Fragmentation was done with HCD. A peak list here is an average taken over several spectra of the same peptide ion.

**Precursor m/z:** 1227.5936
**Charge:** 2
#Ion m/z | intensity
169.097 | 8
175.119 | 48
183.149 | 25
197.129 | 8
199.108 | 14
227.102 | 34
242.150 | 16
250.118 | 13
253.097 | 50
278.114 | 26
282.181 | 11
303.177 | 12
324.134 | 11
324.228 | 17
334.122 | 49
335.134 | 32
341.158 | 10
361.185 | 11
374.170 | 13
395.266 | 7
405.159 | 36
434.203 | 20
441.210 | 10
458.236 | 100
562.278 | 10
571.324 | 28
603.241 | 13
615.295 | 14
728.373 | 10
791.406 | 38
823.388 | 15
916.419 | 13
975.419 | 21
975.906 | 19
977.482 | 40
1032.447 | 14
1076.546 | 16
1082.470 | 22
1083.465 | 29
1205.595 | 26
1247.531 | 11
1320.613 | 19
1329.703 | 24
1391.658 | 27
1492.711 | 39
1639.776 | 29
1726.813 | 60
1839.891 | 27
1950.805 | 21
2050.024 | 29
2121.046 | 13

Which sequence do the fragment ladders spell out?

Charge 2+ and m/z 1227.5936 put the neutral mass of the precursor at 2453.173 Da.

Reading the y ions from the C-terminus, with water plus a proton (19.018) as the start:
y1 175.119: +156.101 = R
y(n) 361.185: +186.066 = a gap consistent with W, or A + D, or E + G
y(n) 458.236: +97.051 = P
y(n) 571.324: +113.088 = L/I
y(n) 791.406: +220.082 = a gap consistent with G + Y
y(n) 977.482: +186.076 = W
y(n) 1076.546: +99.064 = V
y(n) 1205.595: +129.049 = E
y(n) 1320.613: +115.018 = D
y(n) 1391.658: +71.045 = A
y(n) 1492.711: +101.053 = T
y(n) 1639.776: +147.065 = F
y(n) 1726.813: +87.037 = S
y(n) 1839.891: +113.078 = L/I
y(n) 2050.024: +210.133 = a gap consistent with L/I + P
y(n) 2121.046: +71.022 = A
Gap between the last y ion and the whole peptide (MH+): 333.13 = a gap consistent with F + W, or M(+15.99) + W

b ladder, starting at 1.007 for a proton, read from the N-terminus:
b2 334.122: +333.115 = a gap consistent with M(+15.99) + W
b3 405.159: +71.037 = A
b5 615.295: +210.136 = a gap consistent with L/I + P
b6 728.373: +113.078 = L/I

Combined: [gap 333.115]A[gap 210.136]LSFTADEVW[gap 220.082]LP[gap 186.066]R. These steps give only the mass of each gap. L = Leu or Ile.

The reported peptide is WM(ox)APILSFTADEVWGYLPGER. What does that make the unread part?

333.115 = WM(ox) (calculated 333.115)
210.136 = PI (calculated 210.137)
220.082 = GY (calculated 220.085)
186.066 = GE (calculated 186.064)
Whole peptide: calculated 2453.173 Da, measured 2453.173.

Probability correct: 85%
Not ruled out: W(ox)MAPILSFTADEVWGYLPGER 15%
Explained peaks for the first candidate:
175.119,y1+
361.185,y3+
458.236,y4+
571.324,y5+
791.406,y7+
977.482,y8+
1076.546,y9+
1205.595,y10+
1320.613,y11+
1391.658,y12+
1492.711,y13+
1639.776,y14+
1726.813,y15+
1839.891,y16+
2050.024,y18+
2121.046,y19+
334.122,b2+
405.159,b3+
615.295,b5+
728.373,b6+
441.210,y4-NH3+
341.158,b3-CH4SO+
169.097,int AP
282.181,int API
324.228,int PIL
395.266,int APIL